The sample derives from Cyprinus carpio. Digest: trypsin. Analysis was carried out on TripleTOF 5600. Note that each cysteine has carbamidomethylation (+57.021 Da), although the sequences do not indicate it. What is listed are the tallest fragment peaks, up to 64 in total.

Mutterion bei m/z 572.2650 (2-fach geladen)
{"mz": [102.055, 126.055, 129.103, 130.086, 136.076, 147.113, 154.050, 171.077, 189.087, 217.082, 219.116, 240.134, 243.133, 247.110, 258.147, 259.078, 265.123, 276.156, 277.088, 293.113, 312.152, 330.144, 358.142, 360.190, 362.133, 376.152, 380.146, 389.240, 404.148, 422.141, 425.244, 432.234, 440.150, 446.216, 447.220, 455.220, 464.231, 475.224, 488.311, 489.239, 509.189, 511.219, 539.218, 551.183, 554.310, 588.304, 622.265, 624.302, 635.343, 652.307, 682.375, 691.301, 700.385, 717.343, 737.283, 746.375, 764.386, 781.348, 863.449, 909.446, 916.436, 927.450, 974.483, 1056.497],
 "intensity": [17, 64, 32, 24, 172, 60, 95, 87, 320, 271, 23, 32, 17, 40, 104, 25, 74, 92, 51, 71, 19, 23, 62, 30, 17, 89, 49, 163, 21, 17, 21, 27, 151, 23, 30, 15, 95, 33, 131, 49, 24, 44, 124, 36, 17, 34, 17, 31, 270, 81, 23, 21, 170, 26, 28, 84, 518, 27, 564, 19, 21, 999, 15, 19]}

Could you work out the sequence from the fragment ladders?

Taking the precursor at m/z 572.2650 with its charge of 2+, we get a neutral mass of 1142.515 Da.

Stepping through the y ions from the C-terminus, beginning from water plus a proton (19.018):
y1 147.113: +128.095 = K
y2 276.156: +129.043 = E
y3 389.240: +113.084 = L/I
y4 488.311: +99.071 = V
y5 635.343: +147.032 = M(+15.99)
y6 764.386: +129.043 = E
y7 927.450: +163.064 = Y
y8 1056.497: +129.047 = E
The whole peptide (MH+) lies 87.03 above the last y ion, matching S

b series, read from the N-terminus, beginning at a proton (1.007):
b2 217.082: +216.075 = a gap that may be D + T, or E + S (this step gives no order)
b3 380.146: +163.064 = Y
b4 509.189: +129.043 = E

So the match is SEYEM(+15.99)VIEK, and its mass works out to 1142.517 Da. Note that the steps do not separate L from I.

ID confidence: very high
Identified fragments: 102.055: Imm-E | 129.103: y1-H2O | 130.086: y1-NH3 | 136.076: Imm-Y | 147.113: y1 | 189.087: a2 | 217.082: b2 | 219.116: M(+15.99)V-CO internal | 243.133: IE internal | 247.110: M(+15.99)V internal | 258.147: y2-H2O | 276.156: y2 | 277.088: EM(+15.99) internal | 293.113: EY internal | 358.142: EM(+15.99)V-H2O internal | 362.133: b3-H2O | 376.152: EM(+15.99)V internal | 380.146: b3 | 389.240: y3 | 422.141: YEM(+15.99)-H2O internal | 440.150: YEM(+15.99) internal | 455.220: y7-H2O++ | 464.231: y7++ | 488.311: y4 | 489.239: EM(+15.99)VI internal | 509.189: b4 | 539.218: YEM(+15.99)V internal | 635.343: y5 | 700.385: y6-CH4SO | 737.283: b6-H2O | 746.375: y6-H2O | 764.386: y6 | 863.449: y7-CH4SO | 909.446: y7-H2O | 927.450: y7 | 1056.497: y8